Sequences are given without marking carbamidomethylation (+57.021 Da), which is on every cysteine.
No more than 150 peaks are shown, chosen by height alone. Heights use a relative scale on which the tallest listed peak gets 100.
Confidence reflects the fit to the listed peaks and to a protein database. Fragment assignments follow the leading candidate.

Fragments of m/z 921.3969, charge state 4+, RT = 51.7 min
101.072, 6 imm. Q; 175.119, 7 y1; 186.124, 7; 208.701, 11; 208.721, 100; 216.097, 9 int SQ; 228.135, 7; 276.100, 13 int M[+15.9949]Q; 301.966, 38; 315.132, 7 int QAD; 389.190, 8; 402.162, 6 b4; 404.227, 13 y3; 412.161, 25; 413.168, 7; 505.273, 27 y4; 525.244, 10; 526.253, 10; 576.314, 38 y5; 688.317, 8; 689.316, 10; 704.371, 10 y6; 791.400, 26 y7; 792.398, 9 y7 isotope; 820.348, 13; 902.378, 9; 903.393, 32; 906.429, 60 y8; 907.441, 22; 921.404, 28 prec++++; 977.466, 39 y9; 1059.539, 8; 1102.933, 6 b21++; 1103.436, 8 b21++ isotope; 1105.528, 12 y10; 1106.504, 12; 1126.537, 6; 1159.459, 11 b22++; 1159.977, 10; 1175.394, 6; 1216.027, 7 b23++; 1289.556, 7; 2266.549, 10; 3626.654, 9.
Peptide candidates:
1. ADSQADSHSDSQADSDESKNEILM[+15.9949]QADSQATTQR: 0.90
PTMs: oxidation on M24; Molecular formula: C142H228N46O67S

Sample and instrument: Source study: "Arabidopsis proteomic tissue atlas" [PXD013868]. This one is from Arabidopsis thaliana. Sample details: strain: Columbia-0; genotype: wild type. Cleavage enzyme: trypsin. Acquisition details: instrument Q Exactive HF, fragmentation HCD.